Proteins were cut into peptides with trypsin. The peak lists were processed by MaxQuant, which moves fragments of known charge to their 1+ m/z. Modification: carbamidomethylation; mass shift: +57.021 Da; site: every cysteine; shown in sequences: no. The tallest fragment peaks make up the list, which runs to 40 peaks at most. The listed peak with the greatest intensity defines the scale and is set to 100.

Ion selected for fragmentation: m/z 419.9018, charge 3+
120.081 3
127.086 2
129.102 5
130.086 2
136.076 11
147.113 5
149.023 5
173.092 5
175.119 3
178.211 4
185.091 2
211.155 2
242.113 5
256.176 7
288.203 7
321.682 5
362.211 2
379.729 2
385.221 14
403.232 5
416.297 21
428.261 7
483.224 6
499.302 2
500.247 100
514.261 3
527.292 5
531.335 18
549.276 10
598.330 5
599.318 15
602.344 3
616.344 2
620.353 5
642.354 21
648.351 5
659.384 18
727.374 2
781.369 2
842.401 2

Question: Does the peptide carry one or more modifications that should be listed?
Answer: No, nothing to report.

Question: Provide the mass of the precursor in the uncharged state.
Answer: 1256.684 Da. Working: subtract the proton mass 1.00728 from the m/z, then multiply by 3.

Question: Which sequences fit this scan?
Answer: RVEDVQDLRK [secure]

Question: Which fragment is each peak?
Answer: 147.113 y1 | 416.297 y3 | 659.384 y5 | 379.729 y6^2 | 256.176 b2 | 385.221 b3 | 500.247 b4 | 599.318 b5 | 727.374 b6 | 842.401 b7 | 129.102 y1-18 | 130.086 y1-17 | 642.354 y5-17 | 321.682 y5-17^2 | 120.081 b2-17^2 | 483.224 b4-17 | 242.113 b4-17^2

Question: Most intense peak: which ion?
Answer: The peak at m/z 500.247 is the ion b4, which here means the first 4 residues (RVED), charge 1+.

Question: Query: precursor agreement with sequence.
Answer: With a calculated m/z of 419.9018, the error comes to -0.1 ppm.

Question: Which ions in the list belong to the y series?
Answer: y1, y3, y5 and y6.

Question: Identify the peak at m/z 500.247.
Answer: The ion b4 accounts for m/z 500.247: the first 4 residues (RVED), charge 1+.